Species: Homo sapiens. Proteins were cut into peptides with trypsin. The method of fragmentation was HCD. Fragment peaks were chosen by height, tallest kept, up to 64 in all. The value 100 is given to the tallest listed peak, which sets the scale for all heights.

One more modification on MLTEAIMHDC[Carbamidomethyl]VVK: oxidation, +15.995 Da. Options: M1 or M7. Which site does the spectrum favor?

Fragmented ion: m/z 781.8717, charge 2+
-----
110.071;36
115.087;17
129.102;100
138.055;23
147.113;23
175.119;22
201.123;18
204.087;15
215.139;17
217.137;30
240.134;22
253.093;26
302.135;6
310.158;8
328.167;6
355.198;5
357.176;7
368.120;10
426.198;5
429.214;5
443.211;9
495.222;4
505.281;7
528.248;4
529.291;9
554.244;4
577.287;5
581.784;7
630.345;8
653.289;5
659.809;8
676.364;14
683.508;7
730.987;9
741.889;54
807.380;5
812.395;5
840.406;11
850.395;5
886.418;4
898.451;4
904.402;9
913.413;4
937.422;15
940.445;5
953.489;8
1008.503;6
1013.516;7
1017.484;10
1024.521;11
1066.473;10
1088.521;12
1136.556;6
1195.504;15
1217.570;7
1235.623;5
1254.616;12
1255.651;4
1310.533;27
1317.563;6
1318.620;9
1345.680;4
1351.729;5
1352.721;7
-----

The fragment evidence, y(8) at 1017.484, y(9) at 1088.521 and y(11) at 1318.620, agrees with M7 but not with M1. MLTEAIM[Oxidation]HDC[Carbamidomethyl]VVK, with M7 as the site.

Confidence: 0.99
Fragment matches:
imm. H	110.071
y(1)-H2O	129.102
y(1)	147.113
a(2)	217.137
internal-TEA	302.135
b(3)-H2O	328.167
y(4)	505.281
b(5)-H2O	528.248
y(11)^2	659.809
y(7)-CH4SO	840.406
y(7)	904.402
y(8)-CH4SO	953.489
y(8)	1017.484
y(9)-CH4SO	1024.521
y(9)	1088.521
y(10)	1217.570
y(11)-CH4SO	1254.616
b(11)	1317.563
y(11)	1318.620